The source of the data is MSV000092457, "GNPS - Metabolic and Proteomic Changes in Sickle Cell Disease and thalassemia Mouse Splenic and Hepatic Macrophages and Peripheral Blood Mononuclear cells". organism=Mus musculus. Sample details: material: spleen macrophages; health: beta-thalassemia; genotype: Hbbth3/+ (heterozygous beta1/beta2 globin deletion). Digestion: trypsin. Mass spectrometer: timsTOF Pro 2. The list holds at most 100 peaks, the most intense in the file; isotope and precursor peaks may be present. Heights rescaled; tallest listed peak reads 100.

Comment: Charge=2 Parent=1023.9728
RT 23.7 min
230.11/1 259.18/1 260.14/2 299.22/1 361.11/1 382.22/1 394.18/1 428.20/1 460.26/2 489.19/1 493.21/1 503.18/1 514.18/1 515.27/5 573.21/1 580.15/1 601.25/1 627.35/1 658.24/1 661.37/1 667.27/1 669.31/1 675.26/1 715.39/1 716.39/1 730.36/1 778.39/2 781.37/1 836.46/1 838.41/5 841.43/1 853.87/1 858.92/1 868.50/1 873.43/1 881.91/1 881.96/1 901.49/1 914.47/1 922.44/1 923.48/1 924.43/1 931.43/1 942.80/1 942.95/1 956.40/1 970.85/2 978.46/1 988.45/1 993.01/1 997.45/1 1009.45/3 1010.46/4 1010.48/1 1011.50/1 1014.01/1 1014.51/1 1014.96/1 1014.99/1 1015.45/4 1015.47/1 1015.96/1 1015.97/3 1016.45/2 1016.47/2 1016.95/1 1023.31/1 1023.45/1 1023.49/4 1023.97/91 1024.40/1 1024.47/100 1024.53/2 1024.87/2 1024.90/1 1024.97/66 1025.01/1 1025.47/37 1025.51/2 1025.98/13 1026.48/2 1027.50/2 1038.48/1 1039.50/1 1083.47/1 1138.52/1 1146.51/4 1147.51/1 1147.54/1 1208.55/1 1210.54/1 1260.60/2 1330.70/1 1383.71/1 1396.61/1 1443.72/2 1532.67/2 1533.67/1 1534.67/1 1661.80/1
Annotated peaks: 515.27 (y4) | 1009.45 (y9) | 1146.51 (y10) | 1443.72 (y13) | 675.26 (b5) | 1038.48 (b8) | 1210.54 (b10) | 1532.67 (b13) | 778.39 (y14-NH3 2+) | 658.24 (b5-NH3) | 1014.96 (precursor-H2O 2+) | 1015.45 (precursor-NH3 2+) | 1023.97 (precursor 2+) | 1010.46 (y9 M+1) | 1015.96 (precursor-NH3 2+ M+1) | 1016.45 (precursor-NH3 2+ M+2) | 1016.95 (precursor-NH3 2+ M+3) | 1024.47 (precursor 2+ M+1) | 1147.51 (y10 M+1) | 1533.67 (b13 M+1) | 1534.67 (b13 M+2)
Peptide: WQC(+57.02)EALLHGDQGHPWGR (prob. 0.90)
Modifications: carbamidomethylation on C3 | Calculated monoisotopic mass: 2045.9279 Da | Matched intensity: 52% | Backbone bonds with an ion: 6 of 16 | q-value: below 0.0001 | Residues whose order the peaks leave open: W1-E4, G9-D10, Q11-H13, P14-R17